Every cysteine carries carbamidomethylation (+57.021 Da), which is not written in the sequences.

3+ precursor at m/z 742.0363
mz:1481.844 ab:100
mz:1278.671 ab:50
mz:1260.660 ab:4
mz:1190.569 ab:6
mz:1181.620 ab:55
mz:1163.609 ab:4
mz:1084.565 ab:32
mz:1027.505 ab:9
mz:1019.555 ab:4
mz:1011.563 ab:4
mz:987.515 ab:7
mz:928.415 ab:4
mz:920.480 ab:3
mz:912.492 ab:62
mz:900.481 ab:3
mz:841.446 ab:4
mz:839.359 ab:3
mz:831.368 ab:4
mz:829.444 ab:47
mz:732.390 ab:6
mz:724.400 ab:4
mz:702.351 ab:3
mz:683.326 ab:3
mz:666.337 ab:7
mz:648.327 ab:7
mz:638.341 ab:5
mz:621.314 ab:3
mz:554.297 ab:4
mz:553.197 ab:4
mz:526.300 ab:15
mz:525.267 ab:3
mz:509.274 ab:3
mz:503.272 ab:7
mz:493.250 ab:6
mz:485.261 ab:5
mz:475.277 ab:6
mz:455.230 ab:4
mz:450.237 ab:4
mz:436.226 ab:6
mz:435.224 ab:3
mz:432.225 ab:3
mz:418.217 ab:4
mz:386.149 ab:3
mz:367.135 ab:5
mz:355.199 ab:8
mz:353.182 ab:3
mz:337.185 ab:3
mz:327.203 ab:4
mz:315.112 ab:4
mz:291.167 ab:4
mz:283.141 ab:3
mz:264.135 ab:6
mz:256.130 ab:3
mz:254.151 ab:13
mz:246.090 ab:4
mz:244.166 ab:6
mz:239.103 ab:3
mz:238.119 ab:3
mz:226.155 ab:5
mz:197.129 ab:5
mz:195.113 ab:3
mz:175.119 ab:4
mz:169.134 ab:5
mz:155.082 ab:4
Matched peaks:
y3 +SGK	291.17
y8	732.39
y9 +P	829.44
y10 +A	900.48
y11 +S	987.52
y12 +P	1084.57
y13 +P	1181.62
y14 +P	1278.67
b2 +MN	246.09
y13-H2O	1163.61
y14-H2O	1260.66
b3-H2O	315.11
b4-H2O	386.15
b7-H2O	683.33
b10-H2O	928.42
SAP-H2O internal	238.12
SAP internal	256.13
APPA internal	337.19
SAPP internal	353.18
PPPSA internal	450.24
Likeliest peptide: MNSAPSISSAPPPSAPPASSVSGK
ID confidence: fairly confident, 90%
Next best: none close
Share of listed intensity explained: 40%; Bond coverage: 9 of 23; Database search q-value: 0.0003; Source protein: Phosphate transport system permease protein (pstC, A0ABY3Z1I2); Location: 1-24; Protein's organism: Streptomyces rimosus; Measured neutral mass: 2223.087 Da

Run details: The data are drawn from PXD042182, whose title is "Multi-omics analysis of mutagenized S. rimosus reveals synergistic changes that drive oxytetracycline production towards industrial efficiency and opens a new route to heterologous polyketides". Sample from Streptomyces rimosus subsp. rimosus. Experimental condition: material: cells. Peptides were generated by digestion with trypsin. MS/MS acquired on Q Exactive HF. The peak lists were processed by MaxQuant, which moves fragments of known charge to their 1+ m/z.